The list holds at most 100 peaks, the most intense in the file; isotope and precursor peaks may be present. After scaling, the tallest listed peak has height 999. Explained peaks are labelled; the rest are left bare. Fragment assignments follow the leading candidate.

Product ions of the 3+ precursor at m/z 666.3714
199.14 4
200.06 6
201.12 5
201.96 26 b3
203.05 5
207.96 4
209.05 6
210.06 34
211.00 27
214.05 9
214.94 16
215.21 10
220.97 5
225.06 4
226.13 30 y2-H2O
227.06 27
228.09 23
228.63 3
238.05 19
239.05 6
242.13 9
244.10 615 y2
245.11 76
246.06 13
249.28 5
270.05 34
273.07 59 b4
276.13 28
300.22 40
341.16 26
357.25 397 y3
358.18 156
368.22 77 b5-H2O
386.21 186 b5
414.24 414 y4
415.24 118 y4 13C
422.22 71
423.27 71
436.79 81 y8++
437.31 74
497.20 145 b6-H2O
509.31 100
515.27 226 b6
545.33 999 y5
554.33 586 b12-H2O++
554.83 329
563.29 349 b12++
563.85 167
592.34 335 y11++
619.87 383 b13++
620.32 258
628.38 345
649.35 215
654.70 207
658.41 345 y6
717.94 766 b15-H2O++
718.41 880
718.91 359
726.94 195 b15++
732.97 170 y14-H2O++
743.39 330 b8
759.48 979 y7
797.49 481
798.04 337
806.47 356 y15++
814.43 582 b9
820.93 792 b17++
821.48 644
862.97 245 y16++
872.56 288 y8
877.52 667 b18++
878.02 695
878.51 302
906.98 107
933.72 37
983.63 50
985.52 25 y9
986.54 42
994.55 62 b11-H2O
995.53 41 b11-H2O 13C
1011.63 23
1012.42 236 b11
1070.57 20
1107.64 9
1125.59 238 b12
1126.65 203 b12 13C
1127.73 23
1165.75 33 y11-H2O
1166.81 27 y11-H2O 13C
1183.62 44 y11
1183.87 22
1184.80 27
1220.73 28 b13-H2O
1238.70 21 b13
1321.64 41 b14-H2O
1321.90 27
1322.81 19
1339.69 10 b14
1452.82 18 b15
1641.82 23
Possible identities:
1. SGGALEDIAPTLLTLMGLPK: 0.98
Calculated mass: 1996.0915 Da; Precursor mass error: +0.5 ppm; Share of listed intensity explained: 64%; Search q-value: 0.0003; Observed mass: 1996.092 Da; Order taken from the database: S1-G3, D7-I8, P10-T11, P19-K20

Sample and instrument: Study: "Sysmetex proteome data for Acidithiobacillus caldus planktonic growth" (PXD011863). Sample organism: Acidithiobacillus caldus. The sample was digested using trypsin. Data acquired on LTQ Orbitrap Elite. Fragment tolerance: 0.5 m/z.